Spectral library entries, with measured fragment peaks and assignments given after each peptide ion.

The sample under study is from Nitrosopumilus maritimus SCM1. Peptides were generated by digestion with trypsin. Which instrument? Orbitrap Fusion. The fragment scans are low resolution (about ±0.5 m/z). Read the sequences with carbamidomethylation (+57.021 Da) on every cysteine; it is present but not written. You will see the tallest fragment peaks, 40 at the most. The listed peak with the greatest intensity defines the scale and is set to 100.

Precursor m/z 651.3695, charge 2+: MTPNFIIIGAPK
120.1=13 = imm. F
129.1=14 = y1-H2O
136.1=20
147.1=12 = y1
159.0=14
160.1=37
184.1=12
185.1=21
205.1=35 = a2
212.1=56
233.1=19 = b2
244.1=36 = y2
359.2=28
360.2=11
372.3=28 = y4
427.2=18 = b4-NH3
472.3=16
485.3=26 = y5
520.3=19
535.4=100 = y10²⁺
535.9=73
598.5=45 = y6
599.4=16 = y6 M+1
648.3=12
675.4=21
686.4=17 = b6-H2O
706.4=19
711.5=41 = y7
712.5=11 = y7 M+1
777.4=23
826.5=11
843.4=15
849.4=18
858.6=49 = y8
859.6=26 = y8 M+1
874.6=12
972.6=29 = y9
973.6=18 = y9 M+1
1069.7=59 = y10
1070.7=47 = y10 M+1
Estimated confidence: confident

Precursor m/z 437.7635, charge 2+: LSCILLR
98.7=9
99.1=13
110.1=11
129.1=12
133.1=14
173.2=38 = a2
175.2=31 = y1
201.2=26 = b2
246.2=19
248.0=10
251.2=7
270.2=7 = y2-H2O
271.2=7 = y2-NH3
274.2=10
288.3=14 = y2
337.8=8 = y5²⁺
343.2=15 = b3-H2O
361.2=11 = b3
366.3=10
374.3=25
401.3=50 = y3
402.4=10 = y3 M+1
473.4=31
474.3=10 = b4
475.3=9
497.3=16
514.4=54 = y4
515.4=15 = y4 M+1
539.4=17
590.4=7
596.4=11
643.4=11
661.4=14
674.5=81 = y5
675.5=32 = y5 M+1
724.4=10
743.5=9 = y6-H2O
761.5=100 = y6
762.5=52 = y6 M+1
771.5=9
Estimated confidence: confident

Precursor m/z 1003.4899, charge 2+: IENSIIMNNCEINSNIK
243.1=13 = b2
297.1=11
315.2=9
357.2=10 = b3
426.2=33 = b4-H2O
444.2=26 = b4
461.3=13 = y4
511.3=12
529.4=16 = a5
539.3=37 = b5-H2O
540.3=14
541.4=10
557.3=25 = b5
575.3=20 = y5
688.5=9 = y6
897.4=9 = b8-H2O
898.5=9 = b8-NH3
977.6=14 = y8
994.0=10
994.6=32 = prec-H2O²⁺
995.0=10
996.6=12
997.6=13
1091.6=18 = y9
1143.6=17
1144.6=24
1145.7=15
1188.6=9 = y10-NH3
1205.6=42 = y10
1206.6=12 = y10 M+1
1256.7=9
1257.7=18
1258.7=9
1319.6=10 = y11-NH3
1336.6=100 = y11
1337.7=21 = y11 M+1
1432.7=13 = y12-NH3
1449.8=83 = y12
1450.8=36 = y12 M+1
1586.0=10
Estimated confidence: confident

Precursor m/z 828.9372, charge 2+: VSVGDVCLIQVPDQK
159.1=8 = a2
187.2=14 = b2
257.1=6 = y2-H2O
258.1=10 = a3 or y2-NH3
268.2=8 = b3-H2O
272.1=11
275.2=19 = y2
341.2=15
342.1=6
359.2=8
390.2=6 = y3
440.3=16 = b5-H2O
441.3=6 = b5-H2O M+1
458.3=12 = b5
470.3=8 = y4-NH3
487.3=100 = y4
488.3=41 = y4 M+1
489.3=6
586.4=21 = y5
587.3=13
614.4=7
696.4=7 = y6-H2O
697.4=7 = y6-NH3
714.4=24 = y6
715.3=11 = y6 M+1
885.5=6
886.5=6
940.6=10 = y8
941.6=14
1100.6=18 = y9
1101.6=27
1102.6=18
1140.5=6
1171.7=5
1199.7=6 = y10
1200.7=12
1315.6=7
1371.7=7 = y12
1372.7=19
1373.7=7
Estimated confidence: confident

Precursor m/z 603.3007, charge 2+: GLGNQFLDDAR
129.1=22
136.1=31
143.2=52 = a2
171.1=22 = b2
186.1=53
214.2=28
215.1=57
216.1=58
243.2=56
246.2=59 = y2
260.2=18
267.1=29
288.2=23
345.2=45
361.2=23 = y3
393.2=22
476.2=37 = y4
508.3=19
545.3=18
589.4=52 = y5
590.3=17 = y5 M+1
637.4=36
736.4=78 = y6
737.4=44 = y6 M+1
789.5=28
800.5=51
801.4=17
864.5=32 = y7
879.5=63
890.6=34
891.5=19
917.5=19
963.5=100
964.5=63
989.6=18
993.5=46
1035.5=42 = y9
1036.5=26 = y9 M+1
1092.4=21
1093.5=19
Estimated confidence: confident